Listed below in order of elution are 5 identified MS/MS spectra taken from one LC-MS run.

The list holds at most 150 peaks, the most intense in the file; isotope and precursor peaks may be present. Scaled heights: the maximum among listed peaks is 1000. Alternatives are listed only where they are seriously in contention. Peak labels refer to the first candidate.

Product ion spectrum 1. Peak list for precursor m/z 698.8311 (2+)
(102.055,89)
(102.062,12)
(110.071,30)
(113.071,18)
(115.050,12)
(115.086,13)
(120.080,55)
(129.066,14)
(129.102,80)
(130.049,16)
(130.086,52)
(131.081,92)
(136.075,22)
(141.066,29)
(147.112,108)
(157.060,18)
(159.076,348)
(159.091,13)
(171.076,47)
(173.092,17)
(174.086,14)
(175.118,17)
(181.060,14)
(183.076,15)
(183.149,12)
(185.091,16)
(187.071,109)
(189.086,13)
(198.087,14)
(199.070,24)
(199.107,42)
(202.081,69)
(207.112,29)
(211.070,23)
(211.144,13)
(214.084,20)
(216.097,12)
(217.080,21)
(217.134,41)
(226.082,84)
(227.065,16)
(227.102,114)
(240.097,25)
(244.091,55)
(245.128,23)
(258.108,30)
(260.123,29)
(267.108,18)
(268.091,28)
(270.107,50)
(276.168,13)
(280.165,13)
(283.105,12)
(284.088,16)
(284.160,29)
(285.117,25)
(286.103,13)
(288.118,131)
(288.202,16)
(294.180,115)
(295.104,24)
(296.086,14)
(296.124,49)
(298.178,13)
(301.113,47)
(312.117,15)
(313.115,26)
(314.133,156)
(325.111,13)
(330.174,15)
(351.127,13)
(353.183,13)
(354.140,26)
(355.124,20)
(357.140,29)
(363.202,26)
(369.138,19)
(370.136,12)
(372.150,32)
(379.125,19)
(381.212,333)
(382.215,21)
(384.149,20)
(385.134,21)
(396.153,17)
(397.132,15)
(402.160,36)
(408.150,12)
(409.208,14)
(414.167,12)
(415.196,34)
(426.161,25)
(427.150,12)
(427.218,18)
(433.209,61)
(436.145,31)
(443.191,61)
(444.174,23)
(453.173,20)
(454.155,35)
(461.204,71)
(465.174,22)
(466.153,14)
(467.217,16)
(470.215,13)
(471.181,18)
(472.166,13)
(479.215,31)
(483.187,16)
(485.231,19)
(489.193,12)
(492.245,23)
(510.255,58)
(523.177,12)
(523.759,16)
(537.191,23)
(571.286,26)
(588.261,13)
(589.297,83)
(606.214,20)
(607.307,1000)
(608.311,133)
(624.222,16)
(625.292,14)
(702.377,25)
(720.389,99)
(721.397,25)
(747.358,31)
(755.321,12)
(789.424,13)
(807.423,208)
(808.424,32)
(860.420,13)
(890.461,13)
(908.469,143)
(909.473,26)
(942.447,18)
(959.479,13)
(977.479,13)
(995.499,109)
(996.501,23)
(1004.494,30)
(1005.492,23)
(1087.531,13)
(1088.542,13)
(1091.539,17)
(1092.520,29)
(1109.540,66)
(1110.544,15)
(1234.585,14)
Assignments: 147.11 [y1 +K]; 294.18 [y2 +F]; 381.21 [y3 +S]; 510.26 [y4 +E]; 607.31 [y5 +P]; 720.39 [y6 +L]; 807.42 [y7 +S]; 908.47 [y8 +T]; 995.50 [y9 +S]; 1109.54 [y10 +N]; 159.08 [b2 +TG]; 288.12 [b3 +E]; 402.16 [b4 +N]; 489.19 [b5 +S]; 129.10 [y1-H2O]; 130.09 [y1-NH3]; 276.17 [y2-H2O]; 363.20 [y3-H2O]; 492.25 [y4-H2O]; 589.30 [y5-H2O]; 702.38 [y6-H2O]; 890.46 [y8-H2O]; 1091.54 [y10-H2O]; 1092.52 [y10-NH3]; 141.07 [b2-H2O]; 270.11 [b3-H2O]; 384.15 [b4-H2O]; 385.13 [b4-NH3]; 471.18 [b5-H2O]; 472.17 [b5-NH3]; 131.08 [a2]; 260.12 [a3]; 171.08 [int(ST-H2O)]; 174.09 [int(NS-CO)]; 183.15 [int(LP-CO)]; 187.07 [int(GE)]; 189.09 [int(ST)]; 199.07 [int(ES-H2O)]; 199.11 [int(PE-CO)]; 202.08 [int(NS)]; 211.14 [int(LP)]; 216.10 [int(EN-CO)]; 217.08 [int(ES)]; 226.08 [int(EN-H2O)]; 227.10 [int(PE)]; 244.09 [int(EN)]; 283.11 [int(GEN-H2O)]; 296.12 [int(PES-H2O)]; 301.11 [int(GEN)]; 314.13 [int(PES)]; 427.22 [int(SLPE)]; 461.20 [int(PESF)]; 102.06 [imm. E]; 120.08 [imm. F]; 382.22 [y3 M+1]; 608.31 [y5 M+1]; 721.40 [y6 M+1]; 808.42 [y7 M+1]; 909.47 [y8 M+1]; 996.50 [y9 M+1]; 1110.54 [y10 M+1]
Best hit: TGENSTSLPESFK (99%)
Elemental formula: C59H93N15O24
Theoretical neutral mass: 1395.6518 Da

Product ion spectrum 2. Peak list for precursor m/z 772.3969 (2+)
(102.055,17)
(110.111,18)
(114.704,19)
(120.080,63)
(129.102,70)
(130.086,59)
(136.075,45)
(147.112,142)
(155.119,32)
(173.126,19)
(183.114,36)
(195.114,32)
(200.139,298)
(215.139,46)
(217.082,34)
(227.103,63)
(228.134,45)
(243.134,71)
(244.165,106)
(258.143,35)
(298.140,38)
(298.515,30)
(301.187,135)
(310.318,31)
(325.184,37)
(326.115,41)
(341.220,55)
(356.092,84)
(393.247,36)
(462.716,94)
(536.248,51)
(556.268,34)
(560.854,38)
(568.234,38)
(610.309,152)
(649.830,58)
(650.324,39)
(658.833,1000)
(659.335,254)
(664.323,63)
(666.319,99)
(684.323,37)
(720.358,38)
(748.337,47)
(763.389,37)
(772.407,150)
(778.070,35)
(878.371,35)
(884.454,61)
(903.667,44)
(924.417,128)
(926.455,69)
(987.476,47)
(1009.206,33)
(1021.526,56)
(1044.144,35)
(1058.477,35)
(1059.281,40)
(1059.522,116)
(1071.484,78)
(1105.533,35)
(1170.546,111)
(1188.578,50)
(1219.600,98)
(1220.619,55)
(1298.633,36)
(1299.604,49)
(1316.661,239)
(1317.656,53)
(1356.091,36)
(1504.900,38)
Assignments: 147.11 [y1 +K]; 393.25 [y3 +FV]; 884.45 [y7]; 1021.53 [y8 +H]; 1219.60 [y10 +PT]; 610.31 [y10++]; 1316.66 [y11 +P]; 658.83 [y11++]; 228.13 [b2 +NI]; 325.18 [b3 +P]; 1298.63 [b11]; 129.10 [y1-H2O]; 130.09 [y1-NH3]; 1105.53 [y9-NH3]; 649.83 [y11-H2O++]; 650.32 [y11-NH3++]; 200.14 [a2]; 763.39 [prec-H2O++]; 195.11 [int(PP)]; 120.08 [imm. F]; 659.34 [y11++ M+1]; 1317.66 [y11 M+1]
Best hit: NIPPTHTQFDFVK (99%)
Elemental formula: C72H106N18O20
Theoretical neutral mass: 1542.7831 Da

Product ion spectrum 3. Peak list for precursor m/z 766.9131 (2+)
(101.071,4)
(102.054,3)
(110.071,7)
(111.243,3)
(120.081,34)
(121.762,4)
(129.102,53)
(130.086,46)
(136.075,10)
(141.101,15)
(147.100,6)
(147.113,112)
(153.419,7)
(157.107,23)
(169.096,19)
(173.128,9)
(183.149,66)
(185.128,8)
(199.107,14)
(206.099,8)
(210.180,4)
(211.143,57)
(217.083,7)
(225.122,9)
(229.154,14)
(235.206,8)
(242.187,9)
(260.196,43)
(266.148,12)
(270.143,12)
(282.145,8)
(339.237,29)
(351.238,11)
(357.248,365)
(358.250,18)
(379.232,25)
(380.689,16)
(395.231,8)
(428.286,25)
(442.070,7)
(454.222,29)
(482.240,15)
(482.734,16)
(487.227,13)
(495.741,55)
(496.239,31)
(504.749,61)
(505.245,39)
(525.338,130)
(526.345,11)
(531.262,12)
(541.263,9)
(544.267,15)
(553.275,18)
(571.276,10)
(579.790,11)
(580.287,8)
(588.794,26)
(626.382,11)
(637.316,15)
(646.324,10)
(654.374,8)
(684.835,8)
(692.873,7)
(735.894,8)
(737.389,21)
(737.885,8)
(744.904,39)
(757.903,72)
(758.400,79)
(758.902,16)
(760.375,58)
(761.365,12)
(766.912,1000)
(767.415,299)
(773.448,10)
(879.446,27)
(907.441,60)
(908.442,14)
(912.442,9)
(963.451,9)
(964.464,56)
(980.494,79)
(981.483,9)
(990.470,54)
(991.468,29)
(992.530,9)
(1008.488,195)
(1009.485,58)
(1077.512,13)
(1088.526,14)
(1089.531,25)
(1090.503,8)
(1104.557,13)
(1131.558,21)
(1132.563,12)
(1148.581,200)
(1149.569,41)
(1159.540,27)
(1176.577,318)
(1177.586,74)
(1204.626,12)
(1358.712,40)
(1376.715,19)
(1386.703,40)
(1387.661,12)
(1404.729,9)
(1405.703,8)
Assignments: 147.11 [y1 +K]; 260.20 [y2 +L]; 357.25 [y3 +P]; 428.29 [y4 +A]; 525.34 [y5 +P]; 626.38 [y6 +T]; 773.45 [y7 +F]; 1376.72 [y13]; 646.32 [b6]; 760.38 [b7 +N]; 380.69 [b7++]; 907.44 [b8 +F]; 454.22 [b8++]; 1008.49 [b9 +T]; 504.75 [b9++]; 553.28 [b10++ +P]; 1176.58 [b11 +A]; 588.79 [b11++]; 637.32 [b12++ +P]; 1386.70 [b13 +L]; 129.10 [y1-H2O]; 130.09 [y1-NH3]; 242.19 [y2-H2O]; 339.24 [y3-H2O]; 1104.56 [y10-NH3]; 1358.71 [y13-H2O]; 482.24 [b5-NH3]; 990.47 [b9-H2O]; 495.74 [b9-H2O++]; 544.27 [b10-H2O++]; 1159.54 [b11-NH3]; 579.79 [b11-H2O++]; 879.45 [a8]; 980.49 [a9]; 1148.58 [a11]; 757.90 [prec-H2O++]; 758.40 [prec-NH3++]; 766.91 [prec++]; 141.10 [int(PA-CO)]; 169.10 [int(PA)]; 183.15 [int(PL-CO)]; 199.11 [int(PT)]; 211.14 [int(PL)]; 266.15 [int(PAP)]; 270.14 [int(TPA)]; 379.23 [int(PAPL)]; 120.08 [imm. F]; 358.25 [y3 M+1]; 496.24 [b9-H2O++ M+1]; 526.35 [y5 M+1]; 580.29 [b11-H2O++ M+1]; 758.90 [prec-NH3++ M+1]; 767.42 [prec++ M+1]; 908.44 [b8 M+1]; 991.47 [b9-H2O M+1]; 1009.49 [b9 M+1]; 1177.59 [b11 M+1]
Best hit: RPTGSFNFTPAPLK (99%)
Elemental formula: C71H109N19O19
Theoretical neutral mass: 1531.8147 Da

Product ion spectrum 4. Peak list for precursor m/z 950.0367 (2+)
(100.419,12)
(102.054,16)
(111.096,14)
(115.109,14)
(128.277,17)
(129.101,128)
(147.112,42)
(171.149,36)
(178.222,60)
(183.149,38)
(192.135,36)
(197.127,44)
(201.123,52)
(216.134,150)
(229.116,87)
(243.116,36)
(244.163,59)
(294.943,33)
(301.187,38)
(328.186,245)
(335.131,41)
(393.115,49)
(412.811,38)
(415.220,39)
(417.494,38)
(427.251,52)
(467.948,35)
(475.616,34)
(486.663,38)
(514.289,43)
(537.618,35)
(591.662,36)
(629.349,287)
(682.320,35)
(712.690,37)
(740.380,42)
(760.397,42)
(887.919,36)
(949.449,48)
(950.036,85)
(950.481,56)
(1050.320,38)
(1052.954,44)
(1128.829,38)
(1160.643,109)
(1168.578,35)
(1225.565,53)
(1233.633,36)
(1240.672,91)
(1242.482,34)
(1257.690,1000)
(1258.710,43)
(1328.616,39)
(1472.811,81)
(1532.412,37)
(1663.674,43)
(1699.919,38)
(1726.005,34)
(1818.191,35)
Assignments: 1160.64 [y10]; 1257.69 [y11 +P]; 629.35 [y11++]; 1472.81 [y13 +SK]; 229.12 [b2 +LD]; 328.19 [b3 +V]; 427.25 [b4 +V]; 514.29 [b5 +S]; 1240.67 [y11-NH3]; 201.12 [a2]; 950.04 [prec++]; 216.13 [int(SK)]
Best hit: LDVVSKPPLINGLYTNR (90%)
Elemental formula: C86H143N23O25
Theoretical neutral mass: 1898.0625 Da

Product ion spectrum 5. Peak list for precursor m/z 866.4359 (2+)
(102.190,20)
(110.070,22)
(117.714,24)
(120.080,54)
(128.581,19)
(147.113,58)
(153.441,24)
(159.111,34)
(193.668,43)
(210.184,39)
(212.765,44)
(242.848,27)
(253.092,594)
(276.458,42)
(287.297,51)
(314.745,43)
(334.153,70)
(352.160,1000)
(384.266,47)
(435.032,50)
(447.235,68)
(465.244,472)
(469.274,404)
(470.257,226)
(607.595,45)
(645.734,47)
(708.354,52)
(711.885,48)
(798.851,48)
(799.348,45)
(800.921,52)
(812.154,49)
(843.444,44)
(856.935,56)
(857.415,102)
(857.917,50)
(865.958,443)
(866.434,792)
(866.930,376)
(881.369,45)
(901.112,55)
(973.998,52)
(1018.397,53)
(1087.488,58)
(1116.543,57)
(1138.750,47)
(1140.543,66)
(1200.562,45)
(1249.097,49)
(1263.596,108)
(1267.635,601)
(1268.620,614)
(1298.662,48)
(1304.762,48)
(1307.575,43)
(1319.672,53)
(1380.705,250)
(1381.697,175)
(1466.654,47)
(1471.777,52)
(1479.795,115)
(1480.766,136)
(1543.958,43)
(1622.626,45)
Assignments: 147.11 [y1 +K]; 469.27 [y4 +PPQ]; 1267.64 [y10]; 1380.71 [y11 +L]; 1479.80 [y12 +V]; 253.09 [b2 +DH]; 352.16 [b3 +V]; 465.24 [b4 +L]; 1116.54 [b9]; 1263.60 [b10 +F]; 334.15 [b3-H2O]; 447.24 [b4-H2O]; 857.42 [prec-H2O++]; 866.43 [prec++]; 110.07 [imm. H]; 120.08 [imm. F]; 857.92 [prec-H2O++ M+1]; 866.93 [prec++ M+1]
Best hit: DHVLPIDYYFPPQK (90%)
Elemental formula: C84H118N18O22
Theoretical neutral mass: 1730.8668 Da

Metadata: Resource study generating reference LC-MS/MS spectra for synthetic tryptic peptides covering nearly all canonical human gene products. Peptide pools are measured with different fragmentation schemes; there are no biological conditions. Recorded for this sample: run type: standard. Fragmentation type: HCD. The peptides are synthetic standards.